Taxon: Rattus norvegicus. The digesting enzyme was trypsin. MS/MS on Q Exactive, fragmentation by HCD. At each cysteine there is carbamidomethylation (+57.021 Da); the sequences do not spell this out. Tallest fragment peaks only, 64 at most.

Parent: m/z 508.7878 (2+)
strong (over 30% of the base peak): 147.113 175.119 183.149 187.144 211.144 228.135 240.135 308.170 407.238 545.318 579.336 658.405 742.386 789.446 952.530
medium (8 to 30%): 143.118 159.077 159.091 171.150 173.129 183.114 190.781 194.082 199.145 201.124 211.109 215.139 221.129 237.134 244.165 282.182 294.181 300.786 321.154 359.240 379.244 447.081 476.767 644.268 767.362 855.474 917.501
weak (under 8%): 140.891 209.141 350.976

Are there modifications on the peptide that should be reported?
No reportable modification.

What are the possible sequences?
VQMLWALR 0.99

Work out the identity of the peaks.
789.446 y6, 228.135 b2, 175.119 y1, 545.318 y4, 658.405 y5, 211.109 b2-NH3, 159.091 immonium W, 359.240 y3, 917.501 y7

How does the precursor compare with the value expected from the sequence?
Computed m/z 508.7891, giving -2.6 ppm error.

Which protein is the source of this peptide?
D-2-hydroxyglutarate dehydrogenase, mitochondrial (D2hgdh, P84850), residues 393 to 400 (not unique: other genes encoding it, 1).